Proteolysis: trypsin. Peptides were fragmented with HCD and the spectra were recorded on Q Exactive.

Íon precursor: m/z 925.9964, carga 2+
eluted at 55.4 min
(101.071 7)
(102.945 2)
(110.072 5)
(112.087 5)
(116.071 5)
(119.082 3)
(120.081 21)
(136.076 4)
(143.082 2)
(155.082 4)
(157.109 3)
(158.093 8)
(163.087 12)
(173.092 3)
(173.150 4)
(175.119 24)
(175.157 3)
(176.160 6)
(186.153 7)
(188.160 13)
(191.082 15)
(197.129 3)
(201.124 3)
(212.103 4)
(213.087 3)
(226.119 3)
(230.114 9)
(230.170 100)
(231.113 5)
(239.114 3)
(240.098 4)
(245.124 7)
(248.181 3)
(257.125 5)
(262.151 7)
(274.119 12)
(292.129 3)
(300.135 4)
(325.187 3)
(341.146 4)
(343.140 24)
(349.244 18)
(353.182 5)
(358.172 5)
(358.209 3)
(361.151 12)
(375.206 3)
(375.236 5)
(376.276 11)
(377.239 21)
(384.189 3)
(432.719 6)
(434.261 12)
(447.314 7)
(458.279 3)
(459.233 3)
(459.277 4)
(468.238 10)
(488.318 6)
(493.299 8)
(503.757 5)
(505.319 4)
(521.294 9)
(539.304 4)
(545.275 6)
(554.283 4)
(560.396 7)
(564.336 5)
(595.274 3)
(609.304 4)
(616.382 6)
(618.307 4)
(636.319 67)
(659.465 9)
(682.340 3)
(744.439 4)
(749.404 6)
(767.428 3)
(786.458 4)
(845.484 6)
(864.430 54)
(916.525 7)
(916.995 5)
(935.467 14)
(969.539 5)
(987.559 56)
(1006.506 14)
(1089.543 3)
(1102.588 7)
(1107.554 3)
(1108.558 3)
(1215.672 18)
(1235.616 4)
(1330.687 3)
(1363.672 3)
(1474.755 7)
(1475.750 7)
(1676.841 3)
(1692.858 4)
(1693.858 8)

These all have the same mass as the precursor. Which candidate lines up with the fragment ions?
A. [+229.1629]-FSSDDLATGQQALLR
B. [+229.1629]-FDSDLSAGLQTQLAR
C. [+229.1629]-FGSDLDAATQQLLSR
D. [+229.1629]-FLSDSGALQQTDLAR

(C)
Matched b and y ions by option: 4 for A, 4 for B, 24 for C and 4 for D.

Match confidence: 99%
Annotation:
ion	m/z
imm Q	101.071
imm R-NH3	112.087
imm F	120.081
internal AA	143.082
internal AT-H2O	155.082
y1-H2O+	157.109
y1-NH3+	158.093
internal AT	173.092
y1+	175.119
internal LS	201.124
internal TQ-H2O	212.103
internal TQ	230.114
tag ion	230.170
y2-NH3+	245.124
internal QQ	257.125
y2+	262.151
a1+	349.244
internal TQQ	358.172
y3-NH3+	358.209
y3+	375.236
b1+	377.239
b2+	434.261
y4+	488.318
a3+	493.299
b3+	521.294
y5+	616.382
b4-H2O+	618.307
b4+	636.319
y6+	744.439
b5+	749.404
y7+	845.484
b6+	864.430
y8+	916.525
prec-H2O++	916.995
b7+	935.467
y9+	987.559
b8+	1006.506
b9-H2O+	1089.543
y10+	1102.588
b9+	1107.554
b9+ 13C	1108.558
y11+	1215.672
b10+	1235.616
y12+	1330.687
b11+	1363.672
y14+	1474.755
y14+ 13C	1475.750